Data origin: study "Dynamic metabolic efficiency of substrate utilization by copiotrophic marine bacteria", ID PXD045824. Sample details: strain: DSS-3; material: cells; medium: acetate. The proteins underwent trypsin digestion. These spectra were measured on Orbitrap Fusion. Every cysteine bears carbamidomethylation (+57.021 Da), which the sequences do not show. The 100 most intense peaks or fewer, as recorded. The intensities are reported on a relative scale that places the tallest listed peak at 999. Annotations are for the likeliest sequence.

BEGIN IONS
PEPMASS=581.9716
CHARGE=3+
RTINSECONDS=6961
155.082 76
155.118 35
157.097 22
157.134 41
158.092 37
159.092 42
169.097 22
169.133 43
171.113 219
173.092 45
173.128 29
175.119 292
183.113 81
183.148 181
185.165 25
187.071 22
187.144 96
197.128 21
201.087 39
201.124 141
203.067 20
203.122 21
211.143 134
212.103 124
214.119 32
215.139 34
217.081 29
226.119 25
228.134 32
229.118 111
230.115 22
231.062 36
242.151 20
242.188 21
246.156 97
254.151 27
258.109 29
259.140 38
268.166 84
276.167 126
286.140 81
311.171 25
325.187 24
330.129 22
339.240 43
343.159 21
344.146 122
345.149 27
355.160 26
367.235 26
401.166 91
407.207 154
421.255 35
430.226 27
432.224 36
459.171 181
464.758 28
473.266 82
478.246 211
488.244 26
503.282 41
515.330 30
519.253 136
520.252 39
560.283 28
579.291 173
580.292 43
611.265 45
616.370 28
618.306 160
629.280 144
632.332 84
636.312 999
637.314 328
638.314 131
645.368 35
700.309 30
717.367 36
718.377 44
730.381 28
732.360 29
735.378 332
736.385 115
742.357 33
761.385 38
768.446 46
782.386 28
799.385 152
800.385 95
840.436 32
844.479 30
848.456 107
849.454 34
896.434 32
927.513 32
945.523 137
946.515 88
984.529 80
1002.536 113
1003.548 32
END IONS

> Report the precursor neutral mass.
The neutral mass is 1742.893 Da, from (m/z − 1.00728) × 3.

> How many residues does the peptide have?
Peptide length = 17 residues.

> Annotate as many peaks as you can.
636.312 → y6
735.378 → y7
637.314 → y6 M+1
175.119 → y1
171.113 → b2
478.246 → y4
459.171 → int DDLD
183.148 → int PL-CO
579.291 → y5
618.306 → y6-H2O
407.207 → y3
799.385 → b8
629.280 → b6
201.124 → int DL-CO
945.523 → y9
211.143 → int PL
638.314 → y6 M+2
276.167 → y2
212.103 → int GTA-H2O
344.146 → int DDL
736.385 → y7 M+1
1002.536 → y10
229.118 → int DL
848.456 → y8
800.385 → b8 M+1
401.166 → b4
268.166 → int LGP
473.266 → y9²⁺
286.140 → b3
984.529 → y10-H2O
155.082 → int GP
611.265 → b6-H2O
173.092 → int TA
580.292 → y5 M+1
259.140 → y2-NH3
158.092 → y1-NH3
231.062 → int DD
717.367 → y7-H2O
849.454 → y8 M+1
742.357 → b7
896.434 → b9
1003.548 → y10 M+1
927.513 → y9-H2O
345.149 → int DDL M+1
367.235 → int GPLV
157.097 → int VG
230.115 → int GTA
330.129 → int VDD
203.067 → int DD-CO

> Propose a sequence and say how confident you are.
AVDDLDLGPLVGTAMTR
Certainty: 99%

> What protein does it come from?
NADH-quinone oxidoreductase (nuoG, Q5LPS5, Ruegeria pomeroyi), residues 141 to 157.

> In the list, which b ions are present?
b2, b3, b4, b6, b7, b8 and b9.

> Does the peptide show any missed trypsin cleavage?
Zero.

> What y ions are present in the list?
y1, y2, y3, y4, y5, y6, y7, y8, y9 and y10.